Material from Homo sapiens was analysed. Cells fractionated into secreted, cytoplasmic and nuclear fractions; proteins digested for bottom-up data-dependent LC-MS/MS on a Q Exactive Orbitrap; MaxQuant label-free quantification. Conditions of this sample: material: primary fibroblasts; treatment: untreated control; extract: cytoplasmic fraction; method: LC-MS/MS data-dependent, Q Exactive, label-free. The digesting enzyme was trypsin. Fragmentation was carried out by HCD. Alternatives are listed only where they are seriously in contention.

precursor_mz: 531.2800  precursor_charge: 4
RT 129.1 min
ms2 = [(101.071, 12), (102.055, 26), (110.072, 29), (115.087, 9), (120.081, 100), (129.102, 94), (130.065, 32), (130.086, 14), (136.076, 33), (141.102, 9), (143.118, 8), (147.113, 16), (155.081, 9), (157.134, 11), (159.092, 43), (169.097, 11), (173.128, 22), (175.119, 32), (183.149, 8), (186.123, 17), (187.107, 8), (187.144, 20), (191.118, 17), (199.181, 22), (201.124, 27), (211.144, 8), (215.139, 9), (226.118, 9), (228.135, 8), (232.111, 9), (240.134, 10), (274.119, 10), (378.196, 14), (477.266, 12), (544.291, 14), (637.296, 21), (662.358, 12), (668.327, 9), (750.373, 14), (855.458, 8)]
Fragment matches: 147.11 (y1), 378.20 (y4), 477.27 (y5), 637.30 (y6), 750.37 (y7), 129.10 (y1-H2O), 130.09 (y1-NH3), 855.46 (b8-H2O), 102.06 (imm E), 159.09 (imm W)
Best match: RKVDTSVSWEALIC[Carbamidomethyl]VGSSK
Conf.: 0.90
PTMs: carbamidomethylation on C14
Cleavages seen: 5 of 18
Protein: A-kinase anchor protein 12 (AKAP12, Q02952)
Protein positions: 671-689